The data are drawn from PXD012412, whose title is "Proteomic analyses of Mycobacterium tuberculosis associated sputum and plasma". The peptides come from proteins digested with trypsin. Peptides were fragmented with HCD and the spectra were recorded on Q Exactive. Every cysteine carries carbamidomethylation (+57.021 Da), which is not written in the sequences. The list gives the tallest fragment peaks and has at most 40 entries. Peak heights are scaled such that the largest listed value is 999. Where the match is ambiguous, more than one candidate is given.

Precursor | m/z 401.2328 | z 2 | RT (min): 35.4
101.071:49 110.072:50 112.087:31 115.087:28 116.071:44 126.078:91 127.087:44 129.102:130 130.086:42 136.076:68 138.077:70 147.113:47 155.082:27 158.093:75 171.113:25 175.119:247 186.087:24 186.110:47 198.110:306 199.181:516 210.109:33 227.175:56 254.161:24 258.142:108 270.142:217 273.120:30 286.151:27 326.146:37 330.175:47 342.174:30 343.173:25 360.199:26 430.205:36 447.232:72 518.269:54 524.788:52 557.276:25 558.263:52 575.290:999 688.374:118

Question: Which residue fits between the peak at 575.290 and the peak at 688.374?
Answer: Delta = 113.084; match: leucine or isoleucine (L/I) (residue mass 113.084).

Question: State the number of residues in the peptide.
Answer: The peptide is 8 residues long.

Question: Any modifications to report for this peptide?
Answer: Negative.

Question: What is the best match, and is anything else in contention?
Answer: LIGASGQR
Probability: 99%

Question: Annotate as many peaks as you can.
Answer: 101.071: Imm-Q, 112.087: Imm-R-NH3, 158.093: y1-NH3, 171.113: int IG, 175.119: y1, 186.087: int GQ, 199.181: a2, 227.175: b2, 273.120: int SGQ, 286.151: y2-NH3, 343.173: y3-NH3, 360.199: y3, 430.205: y4-NH3, 447.232: y4, 518.269: y5, 557.276: y6-H2O, 558.263: y6-NH3, 575.290: y6, 688.374: y7

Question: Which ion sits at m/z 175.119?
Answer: What appears at m/z 175.119 is y1, namely the last residue (R), charge 1+.

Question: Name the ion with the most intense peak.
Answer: The ion y6 gives the peak at m/z 575.290; it corresponds to the last 6 residues (GASGQR), charge 1+.

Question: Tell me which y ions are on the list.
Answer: y1, y3, y4, y5, y6 and y7.